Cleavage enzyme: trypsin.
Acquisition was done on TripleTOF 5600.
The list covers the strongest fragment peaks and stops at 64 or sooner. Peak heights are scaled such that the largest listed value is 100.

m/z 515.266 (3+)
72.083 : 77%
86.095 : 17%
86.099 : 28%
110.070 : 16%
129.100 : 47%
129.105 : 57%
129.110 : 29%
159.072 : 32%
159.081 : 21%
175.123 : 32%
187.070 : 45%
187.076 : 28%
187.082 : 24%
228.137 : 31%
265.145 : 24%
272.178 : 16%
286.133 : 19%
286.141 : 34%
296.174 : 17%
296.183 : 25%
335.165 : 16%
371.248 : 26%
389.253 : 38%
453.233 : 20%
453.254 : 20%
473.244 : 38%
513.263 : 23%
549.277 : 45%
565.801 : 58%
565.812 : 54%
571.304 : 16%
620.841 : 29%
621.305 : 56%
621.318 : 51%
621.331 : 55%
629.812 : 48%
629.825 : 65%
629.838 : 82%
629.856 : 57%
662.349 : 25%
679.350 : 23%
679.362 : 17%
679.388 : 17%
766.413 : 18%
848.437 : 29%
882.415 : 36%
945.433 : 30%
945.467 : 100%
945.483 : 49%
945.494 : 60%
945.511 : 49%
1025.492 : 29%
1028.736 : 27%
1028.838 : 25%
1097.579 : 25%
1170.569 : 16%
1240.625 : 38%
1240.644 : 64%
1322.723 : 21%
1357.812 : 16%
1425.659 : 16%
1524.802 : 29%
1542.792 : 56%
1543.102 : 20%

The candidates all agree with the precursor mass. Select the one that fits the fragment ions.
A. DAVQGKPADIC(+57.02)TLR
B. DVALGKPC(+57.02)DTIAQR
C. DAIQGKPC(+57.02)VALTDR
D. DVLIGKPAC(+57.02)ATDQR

A, sequence DAVQGKPADIC(+57.02)TLR.

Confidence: confident, 99%
Annotated peaks: 629.838 is y11^2; 72.083 is imm V; 1240.644 is y11-18; 565.801 is y10^2; 621.318 is y11-17^2; 945.483 is y8; 549.277 is y4; 187.070 is b2; 389.253 is y3; 473.244 is y8^2; 882.415 is b9; 286.141 is b3; 848.437 is y7; 679.350 is b7-17; 86.095 is imm L/I; 679.362 is y12^2